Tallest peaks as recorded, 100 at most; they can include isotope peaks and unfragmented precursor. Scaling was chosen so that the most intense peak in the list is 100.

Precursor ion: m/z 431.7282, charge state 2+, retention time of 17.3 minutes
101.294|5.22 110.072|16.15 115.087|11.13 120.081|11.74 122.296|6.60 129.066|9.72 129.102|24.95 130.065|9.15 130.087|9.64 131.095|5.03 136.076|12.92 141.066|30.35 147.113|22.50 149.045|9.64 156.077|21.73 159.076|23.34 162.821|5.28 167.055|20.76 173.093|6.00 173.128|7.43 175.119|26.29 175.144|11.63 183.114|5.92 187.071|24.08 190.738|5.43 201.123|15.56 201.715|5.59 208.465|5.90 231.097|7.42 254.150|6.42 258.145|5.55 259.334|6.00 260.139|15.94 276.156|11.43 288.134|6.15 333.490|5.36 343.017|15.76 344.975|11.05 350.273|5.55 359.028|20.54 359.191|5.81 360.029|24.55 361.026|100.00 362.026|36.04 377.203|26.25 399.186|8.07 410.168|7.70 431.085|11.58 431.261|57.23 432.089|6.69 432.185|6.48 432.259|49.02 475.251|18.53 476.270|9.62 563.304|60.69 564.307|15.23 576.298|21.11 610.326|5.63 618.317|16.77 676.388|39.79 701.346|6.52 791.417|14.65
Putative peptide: ADISVTEK, high, 99%
Modifications: none
Chemical formula: C36H63N9O15
Intensity explained: 28%
Bond coverage: 7 of 7
From protein: Ribonucleoside-diphosphate reductase subunit alpha (nrdE, P9WH75)
Residues: 334-341
Organism: Mycobacterium tuberculosis
Specificity: one end was not made by the enzyme
Residues whose order the peaks leave open: none
Interpreted peaks:
  147.113 y1
  276.156 y2
  377.203 y3
  476.270 y4
  563.304 y5
  676.388 y6
  791.417 y7
  187.071 b2
  129.102 y1-H2O
  130.087 y1-NH3
  258.145 y2-H2O
  359.191 y3-H2O
  159.076 a2
  564.307 y5+i

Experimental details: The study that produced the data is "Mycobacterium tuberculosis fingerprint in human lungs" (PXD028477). Species in the dataset: Homo sapiens and Mycobacterium tuberculosis H37Rv. Sample conditions: material: exhaled breath condensate; extract: total protein, trypsin digest. Protease: trypsin. Measured on Q Exactive HF-X.